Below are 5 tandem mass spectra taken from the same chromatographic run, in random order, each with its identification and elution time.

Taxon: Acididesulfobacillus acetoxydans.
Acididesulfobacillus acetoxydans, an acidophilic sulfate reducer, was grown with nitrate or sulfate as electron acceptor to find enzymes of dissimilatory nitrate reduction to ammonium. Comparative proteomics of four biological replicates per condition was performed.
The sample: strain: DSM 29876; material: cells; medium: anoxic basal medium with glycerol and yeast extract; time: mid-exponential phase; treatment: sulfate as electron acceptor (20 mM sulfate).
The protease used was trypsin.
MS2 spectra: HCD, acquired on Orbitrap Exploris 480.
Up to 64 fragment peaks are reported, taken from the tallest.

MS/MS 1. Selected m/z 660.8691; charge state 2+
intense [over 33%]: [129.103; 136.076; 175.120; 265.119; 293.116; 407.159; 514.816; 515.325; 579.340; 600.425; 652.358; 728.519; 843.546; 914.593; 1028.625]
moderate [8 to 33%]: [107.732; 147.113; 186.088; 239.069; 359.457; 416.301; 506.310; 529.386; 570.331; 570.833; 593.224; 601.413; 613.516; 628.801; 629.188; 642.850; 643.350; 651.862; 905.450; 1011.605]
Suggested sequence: YENADKAIIKR (99%)
Peak assignments: y9²⁺ 514.816; y9 1028.625; y5 600.425; y6 728.519; y7 843.546; precursor-NH3²⁺ 652.358; Imm-Y 136.076; b2 293.116; y10²⁺ 579.340; a2 265.119; y1 175.120; y8 914.593; b3 407.159; y10-H2O²⁺ isotope 570.833; b5 593.224; precursor-H2O²⁺ 651.862; y10-H2O²⁺ 570.331; y9-NH3²⁺ 506.310; y4 529.386; b8 905.450; y3 416.301; int(NA) 186.088; y9-NH3 1011.605
Retention time: 7.5 min

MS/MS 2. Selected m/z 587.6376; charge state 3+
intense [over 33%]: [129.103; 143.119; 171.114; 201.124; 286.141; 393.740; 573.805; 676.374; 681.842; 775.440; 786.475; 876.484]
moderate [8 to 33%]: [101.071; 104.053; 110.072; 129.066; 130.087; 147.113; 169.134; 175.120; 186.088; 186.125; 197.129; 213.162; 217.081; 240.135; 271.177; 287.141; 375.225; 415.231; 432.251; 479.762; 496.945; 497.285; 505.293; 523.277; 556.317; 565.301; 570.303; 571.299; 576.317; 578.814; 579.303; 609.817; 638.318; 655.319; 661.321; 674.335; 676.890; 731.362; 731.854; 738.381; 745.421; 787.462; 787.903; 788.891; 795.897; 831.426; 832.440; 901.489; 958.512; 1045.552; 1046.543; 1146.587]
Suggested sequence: VADISETSGDPLAKAMR (99%)
Peak assignments: y7 786.475; y13²⁺ 681.842; b3 286.141; y11²⁺ 573.805; a2 143.119; y7²⁺ 393.740; b2 171.114; int(IS) 201.124; y16²⁺ 831.426; y10 1045.552; y1 175.120; int(AKA) 271.177; y11 1146.587; y15²⁺ 795.897; y9 958.512; y12²⁺ 638.318; y10²⁺ 523.277; int(SE) 217.081; y14²⁺ 738.381; Imm-M 104.053; y4 505.293; y8 901.489; y9²⁺ 479.762
Retention time: 21.7 min

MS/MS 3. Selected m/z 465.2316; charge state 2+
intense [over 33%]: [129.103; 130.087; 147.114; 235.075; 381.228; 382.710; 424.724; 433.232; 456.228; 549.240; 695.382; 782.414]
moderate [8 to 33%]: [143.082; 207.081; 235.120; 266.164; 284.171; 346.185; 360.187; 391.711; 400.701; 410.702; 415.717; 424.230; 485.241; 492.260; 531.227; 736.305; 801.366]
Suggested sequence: M(+15.99)SGKEPHK (99%)
Peak assignments: precursor-CH4SO²⁺ 433.232; y3 381.228; precursor-H2O²⁺ 456.228; y1-H2O 129.103; b5 549.240; y6 695.382; y7-H2O²⁺ 382.710; y7 782.414; y1-NH3 130.087; y1 147.114; b2 235.075; int(PH) 235.120; a2 207.081; y4-H2O 492.260; y7²⁺ 391.711; b5-H2O 531.227; y2 284.171
Retention time: 5.0 min

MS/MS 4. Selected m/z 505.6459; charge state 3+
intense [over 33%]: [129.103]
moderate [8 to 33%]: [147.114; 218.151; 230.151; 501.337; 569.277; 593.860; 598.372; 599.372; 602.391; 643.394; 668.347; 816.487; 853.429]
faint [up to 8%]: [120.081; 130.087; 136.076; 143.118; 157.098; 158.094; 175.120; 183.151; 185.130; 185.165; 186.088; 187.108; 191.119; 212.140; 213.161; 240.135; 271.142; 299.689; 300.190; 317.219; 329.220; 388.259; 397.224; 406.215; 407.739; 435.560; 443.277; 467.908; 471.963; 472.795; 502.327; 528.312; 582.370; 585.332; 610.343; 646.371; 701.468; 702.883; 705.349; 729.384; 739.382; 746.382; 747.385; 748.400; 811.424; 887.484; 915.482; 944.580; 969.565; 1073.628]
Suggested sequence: TKVLEKDVTLAVAK (99%)
Peak assignments: y1-H2O 129.103; y12²⁺ 643.394; y6 602.391; y2 218.151; b2 230.151; y1 147.114; y11²⁺ 593.860; y8 816.487; y5 501.337; y4 388.259; b3 329.220; y1-NH3 130.087; y3-NH3 300.190; y10-H2O²⁺ 528.312; y3 317.219; y9²⁺ 472.795; y9 944.580; y10 1073.628; b2-H2O 212.140; b7²⁺ 407.739; y13³⁺ 471.963
Retention time: 15.4 min

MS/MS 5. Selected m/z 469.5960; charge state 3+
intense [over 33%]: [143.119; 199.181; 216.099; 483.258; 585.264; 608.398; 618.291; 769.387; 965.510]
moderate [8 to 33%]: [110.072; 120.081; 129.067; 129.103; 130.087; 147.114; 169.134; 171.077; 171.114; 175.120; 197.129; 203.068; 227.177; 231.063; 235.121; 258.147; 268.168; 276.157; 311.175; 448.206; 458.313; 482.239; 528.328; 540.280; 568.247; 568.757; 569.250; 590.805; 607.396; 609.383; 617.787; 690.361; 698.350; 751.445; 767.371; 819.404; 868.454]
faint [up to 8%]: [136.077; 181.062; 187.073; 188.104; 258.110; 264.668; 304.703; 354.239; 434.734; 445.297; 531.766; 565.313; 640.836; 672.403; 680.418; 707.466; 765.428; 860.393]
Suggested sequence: LLTNPVALHGDEK (99%)
Peak assignments: a2 199.181; y9²⁺ 483.258; y9 965.510; y7 769.387; int(VA-CO) 143.119; int(TN) 216.099; y5 585.264; b2 227.177; int(PV-CO) 169.134; y2 276.157; y1-H2O 129.103; y6 698.350; y2-H2O 258.147; y8 868.454; y4 448.206; y1 147.114; int(PV) 197.129; int(VA) 171.114; y1-NH3 130.087; y10²⁺ 540.280; Imm-H 110.072; int(PVA) 268.168; y11²⁺ 590.805; int(NPV) 311.175; y10-NH3²⁺ 531.766; int(TN-CO) 188.104; y8²⁺ 434.734
Retention time: 16.5 min